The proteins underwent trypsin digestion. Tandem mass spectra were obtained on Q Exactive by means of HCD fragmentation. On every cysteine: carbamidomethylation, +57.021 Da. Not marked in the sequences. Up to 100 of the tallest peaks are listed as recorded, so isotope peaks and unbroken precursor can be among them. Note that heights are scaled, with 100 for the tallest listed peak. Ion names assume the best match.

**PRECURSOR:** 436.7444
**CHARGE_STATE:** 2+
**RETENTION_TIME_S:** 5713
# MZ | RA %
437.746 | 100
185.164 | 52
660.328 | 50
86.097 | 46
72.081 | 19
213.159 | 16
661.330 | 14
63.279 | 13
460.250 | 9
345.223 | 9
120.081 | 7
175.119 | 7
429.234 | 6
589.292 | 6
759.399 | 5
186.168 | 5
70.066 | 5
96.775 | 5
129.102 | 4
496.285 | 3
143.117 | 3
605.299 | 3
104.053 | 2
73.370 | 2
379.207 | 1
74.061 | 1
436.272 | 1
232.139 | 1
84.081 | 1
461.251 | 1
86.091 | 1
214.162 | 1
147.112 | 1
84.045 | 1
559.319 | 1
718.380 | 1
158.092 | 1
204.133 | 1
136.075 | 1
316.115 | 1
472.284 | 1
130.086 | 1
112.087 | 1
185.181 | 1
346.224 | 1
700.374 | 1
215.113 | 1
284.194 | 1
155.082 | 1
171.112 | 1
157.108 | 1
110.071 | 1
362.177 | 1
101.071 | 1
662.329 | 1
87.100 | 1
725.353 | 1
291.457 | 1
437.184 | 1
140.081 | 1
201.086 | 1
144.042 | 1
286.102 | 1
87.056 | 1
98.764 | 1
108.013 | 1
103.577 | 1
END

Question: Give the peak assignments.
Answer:
ion	m/z
y1 +R	175.119
y2 +G	232.139
y3 +L	345.223
y4 +D	460.250
y5 +E	589.292
y6 +A	660.328
y7 +V	759.399
b2 +LV	213.159
b3 +A	284.194
y1-H2O	157.108
y1-NH3	158.092
y2-NH3	215.113
a2	185.164
int VA-CO	143.117
int VA	171.112
int AE	201.086
int AED	316.115
V immonium	72.081
E-H2O immonium	84.045
L/I immonium	86.097
R-NH3 immonium	112.087
L/I immonium isotope	87.100
a2 isotope	186.168
b2 isotope	214.162
y3 isotope	346.224
y4 isotope	461.251
y6 isotope	661.330
y6 2nd isotope	662.329

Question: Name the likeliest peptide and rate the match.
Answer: LVAEDLGR - 0.99